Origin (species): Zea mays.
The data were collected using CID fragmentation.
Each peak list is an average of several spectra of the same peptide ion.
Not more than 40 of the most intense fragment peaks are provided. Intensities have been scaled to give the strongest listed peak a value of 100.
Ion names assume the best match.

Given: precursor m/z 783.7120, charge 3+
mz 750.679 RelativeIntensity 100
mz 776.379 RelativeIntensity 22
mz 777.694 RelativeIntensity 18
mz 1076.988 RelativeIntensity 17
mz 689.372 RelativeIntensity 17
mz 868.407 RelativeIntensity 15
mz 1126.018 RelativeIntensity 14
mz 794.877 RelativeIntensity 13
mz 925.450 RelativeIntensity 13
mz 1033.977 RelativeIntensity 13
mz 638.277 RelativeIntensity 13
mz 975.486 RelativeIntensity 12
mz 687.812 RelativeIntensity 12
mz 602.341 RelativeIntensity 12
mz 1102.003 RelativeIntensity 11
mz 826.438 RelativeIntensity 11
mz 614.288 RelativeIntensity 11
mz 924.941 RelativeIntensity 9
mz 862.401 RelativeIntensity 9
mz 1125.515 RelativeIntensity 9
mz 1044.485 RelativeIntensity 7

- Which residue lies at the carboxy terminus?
  K, lysine.

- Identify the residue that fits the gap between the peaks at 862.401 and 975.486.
  The gap equals 113.085 and corresponds to leucine or isoleucine (L/I), which has a residue mass of 113.084.

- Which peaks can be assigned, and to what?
  602.34: y6, 689.37: y7 +S, 826.44: y8 +H, 638.28: y12²⁺, 687.81: y13²⁺ +V, 794.88: y15²⁺ +TI, 868.41: y16²⁺ +F, 924.94: y17²⁺ +L, 1076.99: y20²⁺ +SGC[+57.0215], 1125.52: y21²⁺ +P, 750.68: y21³⁺, 614.29: b6, 862.40: b8 +FT, 975.49: b9 +I, 1044.49: b20²⁺, 1102.00: b21²⁺ +D, 777.69: p-H2O³⁺, 925.45: y17²⁺ isotope, 1126.02: y21²⁺ isotope

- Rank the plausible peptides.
  VPSGC[+57.0215]LFTIVSDSC[+57.0215]HSGGLLDK
P(correct): 0.99